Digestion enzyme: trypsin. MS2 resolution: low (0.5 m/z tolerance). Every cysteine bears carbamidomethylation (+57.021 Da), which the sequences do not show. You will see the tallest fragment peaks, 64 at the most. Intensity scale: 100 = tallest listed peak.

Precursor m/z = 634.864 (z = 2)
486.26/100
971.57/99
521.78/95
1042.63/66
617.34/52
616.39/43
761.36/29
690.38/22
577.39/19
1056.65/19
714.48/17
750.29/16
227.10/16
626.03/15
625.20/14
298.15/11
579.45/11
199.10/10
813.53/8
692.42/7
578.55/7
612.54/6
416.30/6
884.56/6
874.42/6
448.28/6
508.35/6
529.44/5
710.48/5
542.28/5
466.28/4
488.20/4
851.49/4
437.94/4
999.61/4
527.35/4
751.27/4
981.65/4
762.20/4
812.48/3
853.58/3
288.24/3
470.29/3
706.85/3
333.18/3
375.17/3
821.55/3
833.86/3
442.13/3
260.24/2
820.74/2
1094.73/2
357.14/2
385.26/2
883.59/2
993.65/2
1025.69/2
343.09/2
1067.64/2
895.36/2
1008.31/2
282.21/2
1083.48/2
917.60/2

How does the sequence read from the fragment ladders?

For precursor m/z 634.864 and charge 2+: neutral mass 1267.713 Da.

y series read C-terminus first; origin at water plus a proton (19.018):
y(n) 333.18: +314.16 = possibly K/Q + W
y(n) 448.28: +115.10 = D
y(n) 577.39: +129.11 = E
y(n) 690.38: +112.99 = L/I
y(n) 761.36: +70.98 = A
y(n) 874.42: +113.06 = L/I
y(n) 971.57: +97.15 = P
y(n) 1042.63: +71.06 = A
The last y ion falls 226.09 short of MH+, which corresponds to possibly E + P, or L/I + L/I

With a proton (1.007) as the starting point, the b ladder from the N-terminus reads:
b2 227.10: +226.09 = possibly E + P, or L/I + L/I
b3 298.15: +71.05 = A
b5 508.35: +210.20 = possibly L/I + P
b6 579.45: +71.10 = A
b7 692.42: +112.97 = L/I
b8 821.55: +129.13 = E
b10 993.65: +172.10 = possibly A + T, or D + G
b11 1094.73: +101.08 = T
Delta (MH+ - H2O - last b): 155.98 = R

From b 993.65, y 333.18 and the neutral mass: 57.10 = G

So far the sequence reads {226.09}APLALEDGTR, with masses in place of the unread parts. Leu and Ile weigh the same, so both are written L.

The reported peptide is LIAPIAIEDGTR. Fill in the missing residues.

226.09 Da is LI, whose residues add up to 226.168.
Calculated mass 1267.714 Da; observed 1267.713 Da.

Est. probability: 0.99
Assignments: 486.26 (y9++) | 971.57 (y9) | 521.78 (y10++) | 1042.63 (y10) | 761.36 (y7) | 690.38 (y6) | 577.39 (y5) | 227.10 (b2) | 626.03 (prec-H2O++) | 298.15 (b3) | 579.45 (b6) | 199.10 (a2) | 692.42 (b7) | 874.42 (y8) | 448.28 (y4) | 508.35 (b5) | 437.94 (y8++) | 762.20 (y7 isotope) | 333.18 (y3) | 821.55 (b8) | 1094.73 (b11) | 993.65 (b10)